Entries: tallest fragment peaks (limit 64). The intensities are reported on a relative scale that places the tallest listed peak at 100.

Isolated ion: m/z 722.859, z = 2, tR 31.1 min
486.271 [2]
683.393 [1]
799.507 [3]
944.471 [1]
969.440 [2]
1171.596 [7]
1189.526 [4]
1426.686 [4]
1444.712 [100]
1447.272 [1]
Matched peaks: 486.27 -> y9++; 683.39 -> y6-NH3; 1171.60 -> y11; 1444.71 -> precursor
Best match: ASDAEGDVAALNRR, probability 60%; alternatively none of these, probability 40%

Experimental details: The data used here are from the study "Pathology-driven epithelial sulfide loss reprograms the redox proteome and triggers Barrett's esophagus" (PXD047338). Sample from Homo sapiens. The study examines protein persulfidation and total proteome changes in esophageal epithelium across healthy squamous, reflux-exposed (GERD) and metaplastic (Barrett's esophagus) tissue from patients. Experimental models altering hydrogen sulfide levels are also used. Recorded for this sample: material: esophageal biopsy. Cleaved with trypsin. The mass spectrometer used for acquisition was timsTOF Pro 2.